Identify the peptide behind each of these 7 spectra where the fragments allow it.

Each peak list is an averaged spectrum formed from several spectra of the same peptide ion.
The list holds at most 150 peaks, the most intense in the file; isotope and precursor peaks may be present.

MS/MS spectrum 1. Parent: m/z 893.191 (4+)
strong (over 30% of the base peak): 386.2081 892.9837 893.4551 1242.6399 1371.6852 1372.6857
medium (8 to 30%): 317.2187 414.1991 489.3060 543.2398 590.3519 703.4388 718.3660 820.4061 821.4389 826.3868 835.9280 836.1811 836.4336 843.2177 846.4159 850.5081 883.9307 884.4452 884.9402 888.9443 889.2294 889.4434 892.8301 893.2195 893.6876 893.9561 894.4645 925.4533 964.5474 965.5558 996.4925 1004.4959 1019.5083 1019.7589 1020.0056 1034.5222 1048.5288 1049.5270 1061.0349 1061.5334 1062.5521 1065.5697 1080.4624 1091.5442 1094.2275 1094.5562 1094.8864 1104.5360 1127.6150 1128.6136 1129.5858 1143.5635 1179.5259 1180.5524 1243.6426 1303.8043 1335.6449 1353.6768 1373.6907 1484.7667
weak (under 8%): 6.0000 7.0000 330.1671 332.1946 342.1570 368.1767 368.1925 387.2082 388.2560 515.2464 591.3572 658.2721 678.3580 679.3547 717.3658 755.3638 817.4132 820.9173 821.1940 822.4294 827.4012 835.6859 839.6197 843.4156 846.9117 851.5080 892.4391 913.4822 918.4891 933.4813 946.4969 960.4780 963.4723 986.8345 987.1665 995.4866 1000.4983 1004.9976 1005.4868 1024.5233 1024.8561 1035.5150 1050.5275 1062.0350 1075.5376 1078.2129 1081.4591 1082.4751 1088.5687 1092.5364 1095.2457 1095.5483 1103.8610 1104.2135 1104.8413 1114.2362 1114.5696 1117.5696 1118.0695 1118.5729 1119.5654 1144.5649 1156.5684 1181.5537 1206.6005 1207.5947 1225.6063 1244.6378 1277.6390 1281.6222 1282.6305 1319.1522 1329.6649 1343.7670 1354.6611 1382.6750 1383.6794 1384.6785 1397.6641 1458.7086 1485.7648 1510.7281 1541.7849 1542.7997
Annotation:
1048.5288: y9
1119.5654: y10
1206.6005: y11
1335.6449: y12
835.6859: y30++++
1319.1522: b24++
1104.2135: b30+++
888.9443: prec-NH3++++
835.9280: y30++++ iso1
836.1811: y30++++ iso2
836.4336: y30++++ iso3
1049.5270: y9 iso1
1050.5275: y9 iso2
1104.5360: b30+++ iso1
1207.5947: y11 iso1
Peptide call: DN(deam)PTALFHQLC(cam)GDRPATLLLESADIDSKDDLK
Estimated probability: 60%
Other possibilities: n/a

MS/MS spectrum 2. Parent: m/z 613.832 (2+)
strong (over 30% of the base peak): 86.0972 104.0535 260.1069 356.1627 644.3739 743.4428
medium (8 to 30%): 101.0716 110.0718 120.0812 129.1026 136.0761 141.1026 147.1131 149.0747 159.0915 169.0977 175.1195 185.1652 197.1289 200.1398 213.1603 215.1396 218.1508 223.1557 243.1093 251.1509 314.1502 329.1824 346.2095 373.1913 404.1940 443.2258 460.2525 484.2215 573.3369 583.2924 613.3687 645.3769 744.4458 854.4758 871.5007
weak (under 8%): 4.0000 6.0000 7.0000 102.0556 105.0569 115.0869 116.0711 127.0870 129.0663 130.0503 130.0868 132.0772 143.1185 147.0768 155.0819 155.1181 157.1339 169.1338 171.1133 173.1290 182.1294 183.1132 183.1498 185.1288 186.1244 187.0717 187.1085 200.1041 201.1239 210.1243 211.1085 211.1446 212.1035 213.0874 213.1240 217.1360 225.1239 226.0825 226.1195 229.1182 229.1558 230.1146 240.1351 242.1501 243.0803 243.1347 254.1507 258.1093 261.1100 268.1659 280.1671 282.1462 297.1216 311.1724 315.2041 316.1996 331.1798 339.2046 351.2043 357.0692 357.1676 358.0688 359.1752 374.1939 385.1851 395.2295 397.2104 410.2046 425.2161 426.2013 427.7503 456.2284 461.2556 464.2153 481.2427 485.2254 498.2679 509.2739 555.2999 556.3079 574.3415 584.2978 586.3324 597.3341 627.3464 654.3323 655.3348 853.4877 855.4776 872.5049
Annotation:
147.1131: y1
218.1508: y2
346.2095: y3
460.2525: y4
573.3369: y5
644.3739: y6
743.4428: y7
871.5007: y8
225.1239: b2
356.1627: b3
484.2215: b4
583.2924: b5
654.3323: b6
129.1026: y1-H2O
130.0868: y1-NH3
200.1398: y2-H2O
201.1239: y2-NH3
329.1824: y3-NH3
443.2258: y4-NH3
627.3464: y6-NH3
854.4758: y8-NH3
197.1289: a2
456.2284: a4
555.2999: a5
143.1185: VA-CO internal
157.1339: AL-CO internal
171.1133: VA internal
185.1288: AL internal
200.1041: QA internal
243.1093: NQ internal
260.1069: MQ internal
314.1502: NQA internal
359.1752: MQV internal
373.1913: IMQ internal
86.0972: L/I immonium
101.0716: Q immonium
104.0535: M immonium
105.0569: M immonium iso1
261.1100: MQ internal iso1
357.1676: b3 iso1
374.1939: IMQ internal iso1
461.2556: y4 iso1
485.2254: b4 iso1
574.3415: y5 iso1
584.2978: b5 iso1
645.3769: y6 iso1
655.3348: b6 iso1
744.4458: y7 iso1
855.4776: y8-NH3 iso1
872.5049: y8 iso1
Peptide call: E(pyro)IMQVALNQAK
Estimated probability: 99%
Other possibilities: n/a
Theoretical neutral mass: 1225.6489 Da
Explained intensity: 65%
Bonds covered: 9 of 10

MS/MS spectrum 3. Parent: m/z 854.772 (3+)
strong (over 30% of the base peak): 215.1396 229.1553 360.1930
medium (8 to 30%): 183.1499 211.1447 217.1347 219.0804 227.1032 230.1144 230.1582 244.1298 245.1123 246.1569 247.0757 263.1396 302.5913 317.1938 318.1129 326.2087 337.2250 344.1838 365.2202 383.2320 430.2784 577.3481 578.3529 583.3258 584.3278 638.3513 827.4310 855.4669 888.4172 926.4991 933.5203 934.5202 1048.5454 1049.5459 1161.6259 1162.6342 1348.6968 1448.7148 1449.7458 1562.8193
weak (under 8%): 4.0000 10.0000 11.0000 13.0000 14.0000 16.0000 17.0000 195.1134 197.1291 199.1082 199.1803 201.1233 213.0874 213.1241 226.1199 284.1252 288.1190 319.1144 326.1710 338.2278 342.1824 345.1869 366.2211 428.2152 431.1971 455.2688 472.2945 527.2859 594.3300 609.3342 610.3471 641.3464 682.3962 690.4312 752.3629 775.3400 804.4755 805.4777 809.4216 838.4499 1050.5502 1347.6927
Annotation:
246.1569: y2
317.1938: y3
430.2784: y4
577.3481: y5
690.4312: y6
1348.6968: y12
1449.7458: y13
1562.8193: y14
838.4499: y15++
247.0757: b2
318.1129: b3
431.1971: b4
219.0804: a2
288.1190: TGE internal
319.1144: b3 iso1
578.3529: y5 iso1
Peptide call: DMALEDVLIITGELDEN(deam)LFLAAR
Estimated probability: 99%
Other possibilities: n/a
Theoretical neutral mass: 2561.2935 Da
Explained intensity: 18%
Bonds covered: 12 of 22

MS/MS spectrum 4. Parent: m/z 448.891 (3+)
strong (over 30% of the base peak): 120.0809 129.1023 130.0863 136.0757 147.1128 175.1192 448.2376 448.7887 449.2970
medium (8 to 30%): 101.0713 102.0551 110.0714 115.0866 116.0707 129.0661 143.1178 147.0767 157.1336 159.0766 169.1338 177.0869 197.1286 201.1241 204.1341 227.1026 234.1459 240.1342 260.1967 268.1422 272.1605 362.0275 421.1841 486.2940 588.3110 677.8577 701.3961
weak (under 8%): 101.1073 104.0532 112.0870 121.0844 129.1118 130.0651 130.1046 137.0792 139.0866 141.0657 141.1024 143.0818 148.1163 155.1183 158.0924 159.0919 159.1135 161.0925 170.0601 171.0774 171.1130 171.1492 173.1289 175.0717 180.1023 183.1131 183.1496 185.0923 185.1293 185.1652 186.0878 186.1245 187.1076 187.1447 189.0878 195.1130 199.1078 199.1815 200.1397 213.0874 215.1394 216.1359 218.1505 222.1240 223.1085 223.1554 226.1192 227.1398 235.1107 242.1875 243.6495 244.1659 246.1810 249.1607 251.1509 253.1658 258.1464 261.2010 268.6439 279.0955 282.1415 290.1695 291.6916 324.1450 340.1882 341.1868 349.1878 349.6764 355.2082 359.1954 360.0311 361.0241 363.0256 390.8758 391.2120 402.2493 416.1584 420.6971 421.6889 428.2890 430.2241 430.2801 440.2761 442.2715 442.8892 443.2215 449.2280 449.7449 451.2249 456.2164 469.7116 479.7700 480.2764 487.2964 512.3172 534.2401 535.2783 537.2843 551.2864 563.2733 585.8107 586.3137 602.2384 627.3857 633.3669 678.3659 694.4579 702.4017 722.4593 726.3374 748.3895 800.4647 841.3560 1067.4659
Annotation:
147.1128: y1
260.1967: y2
486.2940: y4
243.6495: y4++
451.2249: y7++
258.1464: b2
129.1023: y1-H2O
130.0863: y1-NH3
242.1875: y2-H2O
240.1342: b2-H2O
563.2733: b4-H2O
282.1415: b4-H2O++
726.3374: b5-H2O
841.3560: b6-H2O
421.1841: b6-H2O++
469.7116: b7-H2O++
1067.4659: b8-H2O
102.0551: a1
442.8892: prec-H2O+++
340.1882: PEL internal
416.1584: HYD internal
602.2384: WHYD internal
101.1073: K immonium
110.0714: H immonium
136.0757: Y immonium
159.0919: W immonium
137.0792: Y immonium iso1
148.1163: y1 iso1
261.2010: y2 iso1
421.6889: b6-H2O++ iso1
443.2215: prec-H2O+++ iso1
487.2964: y4 iso1
Peptide call: EKWHYDPELK
Estimated probability: 90%
Other possibilities: n/a
Theoretical neutral mass: 1343.6510 Da
Explained intensity: 33%
Bonds covered: 5 of 9

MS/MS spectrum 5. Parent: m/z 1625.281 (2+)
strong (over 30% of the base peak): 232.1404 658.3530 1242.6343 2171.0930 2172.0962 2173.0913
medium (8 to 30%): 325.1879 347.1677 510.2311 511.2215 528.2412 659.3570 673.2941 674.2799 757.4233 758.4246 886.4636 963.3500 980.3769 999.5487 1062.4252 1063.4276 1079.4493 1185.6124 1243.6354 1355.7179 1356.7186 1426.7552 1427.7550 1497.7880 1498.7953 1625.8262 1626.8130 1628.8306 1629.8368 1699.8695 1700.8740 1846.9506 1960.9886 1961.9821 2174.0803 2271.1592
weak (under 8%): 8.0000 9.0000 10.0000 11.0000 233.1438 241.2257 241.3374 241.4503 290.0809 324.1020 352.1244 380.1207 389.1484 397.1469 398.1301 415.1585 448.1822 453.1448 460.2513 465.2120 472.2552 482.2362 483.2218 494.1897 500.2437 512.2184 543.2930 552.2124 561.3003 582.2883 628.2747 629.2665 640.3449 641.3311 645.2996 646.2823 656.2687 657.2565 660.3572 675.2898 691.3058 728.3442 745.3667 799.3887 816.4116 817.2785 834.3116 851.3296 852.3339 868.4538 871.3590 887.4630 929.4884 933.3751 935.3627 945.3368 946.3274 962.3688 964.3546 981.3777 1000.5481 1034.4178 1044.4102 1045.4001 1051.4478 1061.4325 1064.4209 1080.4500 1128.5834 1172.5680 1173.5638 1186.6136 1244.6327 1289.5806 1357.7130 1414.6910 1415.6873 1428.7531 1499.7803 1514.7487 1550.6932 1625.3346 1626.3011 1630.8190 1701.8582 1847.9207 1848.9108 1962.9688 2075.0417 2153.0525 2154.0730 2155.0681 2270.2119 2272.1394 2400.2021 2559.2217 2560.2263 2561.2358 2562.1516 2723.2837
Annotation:
232.1404: y2
347.1677: y3
460.2513: y4
561.3003: y5
658.3530: y6
757.4233: y7
886.4636: y8
999.5487: y9
1128.5834: y10
1185.6124: y11
1242.6343: y12
1355.7179: y13
1426.7552: y14
1497.7880: y15
1628.8306: y16
1699.8695: y17
1846.9506: y18
1960.9886: y19
415.1585: b4
528.2412: b5
691.3058: b6
851.3296: b7
980.3769: b8
1079.4493: b9
1289.5806: b11
1550.6932: b13
543.2930: y5-H2O
640.3449: y6-H2O
641.3311: y6-NH3
868.4538: y8-H2O
2154.0730: y21-NH3
397.1469: b4-H2O
398.1301: b4-NH3
510.2311: b5-H2O
673.2941: b6-H2O
674.2799: b6-NH3
834.3116: b7-NH3
962.3688: b8-H2O
963.3500: b8-NH3
1061.4325: b9-H2O
1062.4252: b9-NH3
500.2437: a5
1051.4478: a9
290.0809: C(cam)E internal
324.1020: YC(cam) internal
325.1879: PIN internal
389.1484: C(cam)EV internal
453.1448: YC(cam)E internal
472.2552: PINF internal
552.2124: YC(cam)EV internal
233.1438: y2 iso1
659.3570: y6 iso1
660.3572: y6 iso2
675.2898: b6-NH3 iso1
758.4246: y7 iso1
852.3339: b7 iso1
887.4630: y8 iso1
964.3546: b8-NH3 iso1
981.3777: b8 iso1
1000.5481: y9 iso1
1063.4276: b9-NH3 iso1
1064.4209: b9-NH3 iso2
1080.4500: b9 iso1
1186.6136: y11 iso1
1243.6354: y12 iso1
1244.6327: y12 iso2
1356.7186: y13 iso1
1357.7130: y13 iso2
1427.7550: y14 iso1
1428.7531: y14 iso2
1498.7953: y15 iso1
1499.7803: y15 iso2
1629.8368: y16 iso1
1630.8190: y16 iso2
1700.8740: y17 iso1
1701.8582: y17 iso2
1961.9821: y19 iso1
1962.9688: y19 iso2
2155.0681: y21-NH3 iso1
Peptide call: EGNNLYC(cam)EVPINFAMAALGGEIEVPTLDGR
Estimated probability: 99%
Other possibilities: n/a
Theoretical neutral mass: 3248.5482 Da
Explained intensity: 63%
Bonds covered: 24 of 29

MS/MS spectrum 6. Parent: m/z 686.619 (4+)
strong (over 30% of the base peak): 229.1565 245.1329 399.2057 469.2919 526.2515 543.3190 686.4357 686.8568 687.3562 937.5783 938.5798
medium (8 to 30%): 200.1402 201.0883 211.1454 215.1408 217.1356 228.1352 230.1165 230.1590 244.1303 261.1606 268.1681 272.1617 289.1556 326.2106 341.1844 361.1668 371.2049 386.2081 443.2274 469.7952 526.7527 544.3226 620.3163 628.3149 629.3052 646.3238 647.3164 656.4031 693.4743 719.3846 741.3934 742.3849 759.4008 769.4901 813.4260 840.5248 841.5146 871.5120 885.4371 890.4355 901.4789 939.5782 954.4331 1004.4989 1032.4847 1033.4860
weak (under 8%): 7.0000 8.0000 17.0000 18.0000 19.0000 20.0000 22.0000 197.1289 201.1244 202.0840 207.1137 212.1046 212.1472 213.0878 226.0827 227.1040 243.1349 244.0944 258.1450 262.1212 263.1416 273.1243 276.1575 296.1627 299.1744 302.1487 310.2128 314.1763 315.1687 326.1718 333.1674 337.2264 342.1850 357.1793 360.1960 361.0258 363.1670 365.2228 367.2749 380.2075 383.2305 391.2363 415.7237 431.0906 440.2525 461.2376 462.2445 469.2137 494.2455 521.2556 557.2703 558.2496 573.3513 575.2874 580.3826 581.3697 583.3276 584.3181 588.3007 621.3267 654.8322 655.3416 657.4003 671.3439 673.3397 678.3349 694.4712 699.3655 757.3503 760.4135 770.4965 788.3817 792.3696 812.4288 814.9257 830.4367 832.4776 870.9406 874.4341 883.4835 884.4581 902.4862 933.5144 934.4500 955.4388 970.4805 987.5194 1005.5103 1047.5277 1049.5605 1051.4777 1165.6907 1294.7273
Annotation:
276.1575: y2
543.3190: y5
272.1617: y5++
656.4031: y6
769.4901: y7
840.5248: y8
937.5783: y9
469.2919: y9++
1165.6907: y11
1294.7273: y12
201.0883: b2
314.1763: b3
461.2376: b4
575.2874: b5
646.3238: b6
759.4008: b7
830.4367: b8
901.4789: b9
258.1450: y2-H2O
296.1627: b3-H2O
443.2274: b4-H2O
557.2703: b5-H2O
558.2496: b5-NH3
628.3149: b6-H2O
629.3052: b6-NH3
741.3934: b7-H2O
742.3849: b7-NH3
812.4288: b8-H2O
813.4260: b8-NH3
883.4835: b9-H2O
884.4581: b9-NH3
1047.5277: b10-NH3
268.1681: PAV internal
273.1243: ASN internal
299.1744: NAI internal
315.1687: SNI internal
326.1718: N(deam)LP internal
357.1793: NIE internal
386.2081: ASNI internal
469.7952: y9++ iso1
544.3226: y5 iso1
647.3164: b6 iso1
657.4003: y6 iso1
760.4135: b7 iso1
770.4965: y7 iso1
841.5146: y8 iso1
902.4862: b9 iso1
938.5798: y9 iso1
939.5782: y9 iso2
Peptide call: EALFNAIAAYASNIEN(deam)LPALLPAVEK
Estimated probability: 70%
Other possibilities: EALFNAIAAYASN(deam)IENLPALLPAVEK (25%)
The fragments leave the site open.

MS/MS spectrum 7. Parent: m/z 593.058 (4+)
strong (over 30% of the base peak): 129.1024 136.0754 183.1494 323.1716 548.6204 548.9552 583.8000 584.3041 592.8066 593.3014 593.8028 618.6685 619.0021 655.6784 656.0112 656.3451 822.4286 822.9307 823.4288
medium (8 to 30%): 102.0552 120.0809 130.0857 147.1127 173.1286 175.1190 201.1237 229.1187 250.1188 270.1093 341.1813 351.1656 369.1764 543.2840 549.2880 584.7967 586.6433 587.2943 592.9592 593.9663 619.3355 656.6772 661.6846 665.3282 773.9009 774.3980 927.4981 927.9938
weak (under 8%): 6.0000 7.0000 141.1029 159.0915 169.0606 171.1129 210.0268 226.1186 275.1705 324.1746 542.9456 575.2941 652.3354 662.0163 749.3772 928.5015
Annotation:
147.1127: y1
275.1705: y3
665.3282: y6
773.9009: y14++
822.4286: y15++
548.6204: y15+++
927.4981: y17++
618.6685: y17+++
661.6846: y18+++
656.0112: b18+++
129.1024: y1-H2O
130.0857: y1-NH3
201.1237: y2-NH3
169.0606: b2-H2O
270.1093: b3-H2O
369.1764: b4-H2O
102.0552: a1
229.1187: VE internal
120.0809: F immonium
548.9552: y15+++ iso1
549.2880: y15+++ iso2
619.0021: y17+++ iso1
619.3355: y17+++ iso2
656.3451: b18+++ iso1
656.6772: b18+++ iso2
662.0163: y18+++ iso1
774.3980: y14++ iso1
822.9307: y15++ iso1
823.4288: y15++ iso2
927.9938: y17++ iso1
928.5015: y17++ iso2
Peptide call: EGTVEPLPNGKRLPTDFNEGAK
Estimated probability: 90%
Other possibilities: n/a
Theoretical neutral mass: 2368.2023 Da
Explained intensity: 52%
Bonds covered: 8 of 21

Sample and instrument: Taxonomy: Escherichia coli. Fragmentation technique: HCD.